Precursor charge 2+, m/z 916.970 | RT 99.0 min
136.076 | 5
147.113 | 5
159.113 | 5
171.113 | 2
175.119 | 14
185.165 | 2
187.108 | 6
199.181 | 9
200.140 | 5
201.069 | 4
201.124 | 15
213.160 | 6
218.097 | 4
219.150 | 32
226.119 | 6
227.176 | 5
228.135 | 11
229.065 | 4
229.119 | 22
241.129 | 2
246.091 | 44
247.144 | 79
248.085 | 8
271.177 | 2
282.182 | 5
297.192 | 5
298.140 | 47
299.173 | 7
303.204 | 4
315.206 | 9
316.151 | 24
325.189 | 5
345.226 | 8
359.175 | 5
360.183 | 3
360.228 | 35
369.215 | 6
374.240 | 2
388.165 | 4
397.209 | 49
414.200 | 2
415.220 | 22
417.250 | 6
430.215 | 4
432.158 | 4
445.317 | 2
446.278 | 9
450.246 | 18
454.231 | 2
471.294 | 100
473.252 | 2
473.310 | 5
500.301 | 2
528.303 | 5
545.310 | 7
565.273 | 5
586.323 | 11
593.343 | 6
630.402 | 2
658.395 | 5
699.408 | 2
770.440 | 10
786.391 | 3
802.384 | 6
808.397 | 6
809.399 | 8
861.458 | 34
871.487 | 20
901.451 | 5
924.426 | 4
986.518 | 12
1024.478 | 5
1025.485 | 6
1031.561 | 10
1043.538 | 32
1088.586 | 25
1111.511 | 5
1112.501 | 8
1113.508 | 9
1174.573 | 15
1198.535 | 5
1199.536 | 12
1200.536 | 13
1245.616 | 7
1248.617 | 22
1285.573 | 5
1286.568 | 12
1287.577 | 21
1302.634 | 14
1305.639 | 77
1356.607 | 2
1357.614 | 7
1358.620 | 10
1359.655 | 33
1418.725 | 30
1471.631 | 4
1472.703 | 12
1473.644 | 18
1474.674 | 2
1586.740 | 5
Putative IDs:
* DLSVIGC[Carbamidomethyl]GIGPGNFTGIR: 0.99
Mods: carbamidomethylation on C7 | Monoisotopic mass: 1831.9251 Da | Bonds covered: 12 of 17 | Source protein: Peptidase M22, glycoprotease (Pden_0530, A1AZE8) | Order taken from the database: D1-L2, I9-G10, P11-N13, G16-I17
Explained peaks: 175.119 = y1; 201.124 = a2; 228.135 = int(GIG); 229.119 = b2; 271.177 = y2-NH3; 298.140 = b3-H2O; 316.151 = b3; 325.189 = int(GIGP); 345.226 = y3; 388.165 = int(IGC[Carbamidomethyl]G); 397.209 = b4-H2O; 415.220 = b4; 430.215 = int(VIGC[Carbamidomethyl]); 446.278 = y4; 528.303 = b5; 593.343 = y5; 802.384 = b8; 861.458 = y8; 901.451 = y9-NH3; 1031.561 = y10; 1088.586 = y11; 1248.617 = y12; 1305.639 = y13; 1418.725 = y14
Probable second peptide in the scan: MNIDASSSTDSGVDFGAR (2+), giving 246.091 = b2; 359.175 = b3; 450.246 = y4; 565.273 = y5; 808.397 = y8; 1198.535 = y12; 1285.573 = y13; 1356.607 = y14; 1471.631 = y15

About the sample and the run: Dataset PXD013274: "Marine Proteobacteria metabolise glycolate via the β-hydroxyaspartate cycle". The sample was prepared from Paracoccus denitrificans PD1222. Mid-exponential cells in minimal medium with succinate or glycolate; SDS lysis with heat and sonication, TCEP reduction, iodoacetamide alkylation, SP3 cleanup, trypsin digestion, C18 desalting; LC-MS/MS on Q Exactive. Sample details: strain: PD1222; material: cells; time: mid-exponential phase; extract: SDS lysate, tryptic peptides (SP3). The peptides result from digestion with trypsin. The instrument used was Q Exactive.